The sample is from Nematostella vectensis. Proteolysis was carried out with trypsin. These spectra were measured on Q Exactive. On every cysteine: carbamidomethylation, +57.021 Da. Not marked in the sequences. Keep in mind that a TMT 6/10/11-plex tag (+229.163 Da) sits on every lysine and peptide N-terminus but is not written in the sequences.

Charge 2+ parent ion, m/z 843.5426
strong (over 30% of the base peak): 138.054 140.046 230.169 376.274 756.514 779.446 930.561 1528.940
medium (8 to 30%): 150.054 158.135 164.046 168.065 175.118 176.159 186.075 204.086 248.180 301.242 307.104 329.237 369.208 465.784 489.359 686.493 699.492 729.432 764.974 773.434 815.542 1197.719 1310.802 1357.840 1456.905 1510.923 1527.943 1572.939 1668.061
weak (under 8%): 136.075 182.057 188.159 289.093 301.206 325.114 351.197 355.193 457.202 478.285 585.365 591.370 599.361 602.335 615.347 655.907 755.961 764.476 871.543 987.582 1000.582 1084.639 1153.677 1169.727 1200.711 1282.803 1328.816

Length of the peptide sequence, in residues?
The peptide has 9 residues.

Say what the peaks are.
whole tag = 230.169 | b4 = 930.561 | y5 = 756.514 | y1 = 376.274 | y8 = 1357.840 | y2 = 489.359 | b8 = 1310.802 | b7 = 1197.719 | b4(2+) = 465.784 | b1 = 329.237 | b2 = 686.493 | y4 = 699.492 | a1 = 301.242 | b3 = 815.542 | b5 = 987.582 | y6 = 871.543 | y7 = 1000.582 | b7(2+) = 599.361 | b8(2+) = 655.907 | a7 = 1169.727 | int KED = 602.335 | b6 = 1084.639 | a8 = 1282.803

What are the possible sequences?
VKEDGPLLK
ID confidence: 0.99
Other contenders: none in contention

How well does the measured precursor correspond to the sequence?
m/z (calc) = 843.5421; error = +0.6 ppm.

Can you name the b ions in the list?
b1, b2, b3, b4, b5, b6, b7 and b8.

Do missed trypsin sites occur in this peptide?
1, namely after K2.